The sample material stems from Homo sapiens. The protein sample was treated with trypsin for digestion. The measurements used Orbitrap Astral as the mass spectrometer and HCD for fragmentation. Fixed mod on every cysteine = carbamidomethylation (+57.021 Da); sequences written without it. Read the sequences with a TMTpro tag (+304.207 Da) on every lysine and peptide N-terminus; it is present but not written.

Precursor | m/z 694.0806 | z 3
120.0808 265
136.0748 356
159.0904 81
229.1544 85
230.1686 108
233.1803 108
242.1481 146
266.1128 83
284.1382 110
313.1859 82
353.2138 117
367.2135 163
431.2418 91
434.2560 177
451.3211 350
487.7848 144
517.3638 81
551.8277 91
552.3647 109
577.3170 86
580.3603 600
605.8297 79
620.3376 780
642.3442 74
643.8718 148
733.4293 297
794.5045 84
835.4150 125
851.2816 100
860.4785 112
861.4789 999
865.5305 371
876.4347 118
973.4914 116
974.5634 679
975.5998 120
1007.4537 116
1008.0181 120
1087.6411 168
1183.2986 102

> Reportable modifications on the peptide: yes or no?
The answer is no.

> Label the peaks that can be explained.
y1 (451.3211), y2 (580.3603), y4 (794.5045), y5 (865.5305), b1 (434.2560), b2 (620.3376), b3 (733.4293), b4 (861.4789), b5 (974.5634), b6 (1087.6411), IQ internal (242.1481), IQA internal (313.1859), immonium W (159.0904)

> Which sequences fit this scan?
EWIQIIQATIEK (0.99)